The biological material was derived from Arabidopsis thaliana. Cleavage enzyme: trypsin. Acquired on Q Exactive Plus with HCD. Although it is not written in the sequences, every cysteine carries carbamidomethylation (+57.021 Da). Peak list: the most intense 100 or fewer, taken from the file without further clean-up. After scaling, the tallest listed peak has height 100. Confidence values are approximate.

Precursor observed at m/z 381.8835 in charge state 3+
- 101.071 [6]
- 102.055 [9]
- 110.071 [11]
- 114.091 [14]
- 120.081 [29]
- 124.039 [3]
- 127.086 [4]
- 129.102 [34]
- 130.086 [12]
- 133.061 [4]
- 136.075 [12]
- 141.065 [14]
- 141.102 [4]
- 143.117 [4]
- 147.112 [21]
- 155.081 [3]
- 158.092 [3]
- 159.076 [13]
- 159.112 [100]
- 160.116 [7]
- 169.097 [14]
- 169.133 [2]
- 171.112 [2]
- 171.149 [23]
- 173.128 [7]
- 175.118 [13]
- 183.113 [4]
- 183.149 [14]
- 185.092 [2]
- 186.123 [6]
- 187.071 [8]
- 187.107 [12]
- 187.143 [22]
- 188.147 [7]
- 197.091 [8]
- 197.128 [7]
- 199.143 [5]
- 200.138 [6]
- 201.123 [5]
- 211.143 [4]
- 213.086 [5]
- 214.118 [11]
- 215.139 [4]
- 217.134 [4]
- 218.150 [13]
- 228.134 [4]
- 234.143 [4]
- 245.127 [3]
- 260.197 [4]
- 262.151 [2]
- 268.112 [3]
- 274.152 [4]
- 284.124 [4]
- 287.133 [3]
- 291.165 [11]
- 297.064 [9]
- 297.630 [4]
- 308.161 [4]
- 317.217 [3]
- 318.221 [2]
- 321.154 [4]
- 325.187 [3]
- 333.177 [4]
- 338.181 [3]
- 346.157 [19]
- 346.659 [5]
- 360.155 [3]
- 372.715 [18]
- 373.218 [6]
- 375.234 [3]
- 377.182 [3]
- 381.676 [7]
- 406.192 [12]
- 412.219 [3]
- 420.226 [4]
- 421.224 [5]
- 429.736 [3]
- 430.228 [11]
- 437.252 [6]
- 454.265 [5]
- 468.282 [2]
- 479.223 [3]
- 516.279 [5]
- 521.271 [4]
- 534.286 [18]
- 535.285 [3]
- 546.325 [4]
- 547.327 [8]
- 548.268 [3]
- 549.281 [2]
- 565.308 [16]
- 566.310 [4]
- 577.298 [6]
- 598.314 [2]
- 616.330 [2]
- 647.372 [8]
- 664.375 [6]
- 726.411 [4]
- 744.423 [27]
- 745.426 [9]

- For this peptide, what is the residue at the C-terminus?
  It is lysine (K).

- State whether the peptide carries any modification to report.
  No.

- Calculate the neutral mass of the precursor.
  With 1.00728 as the proton mass, (m/z − 1.00728) × 3 = 1142.629 Da.

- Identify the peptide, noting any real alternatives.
  SVVNPIKDGSK, 99%

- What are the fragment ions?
  159.11 a2, 129.10 y1-18, 744.42 y7, 147.11 y1, 372.72 y7(2+), 534.29 y5, 169.10 b2-18, 187.11 b2, 130.09 y1-17, 406.19 y4, 291.17 y3, 745.43 y7 13C, 647.37 y6, 160.12 a2 13C, 373.22 y7(2+) 13C, 516.28 y5-18, 421.22 y8-17(2+), 454.27 internal PIKD, 726.41 y7-18, 234.14 y2, 535.29 y5 13C, 429.74 y8(2+), 325.19 internal NPI, 598.31 internal PIKDGS

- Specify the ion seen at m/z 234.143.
  The peak at m/z 234.143 is the ion y2, which here means the last 2 residues (SK), charge 1+.

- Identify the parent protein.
  Large ribosomal subunit protein uL4y (RPL4D, P49691), residues 307 to 317; number of other genes with the same peptide: 3.

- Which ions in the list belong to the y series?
  y1, y2, y3, y4, y5, y6, y7 and y8.

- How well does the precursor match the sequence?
  m/z calculated: 381.8838. Resulting error: -0.8 ppm.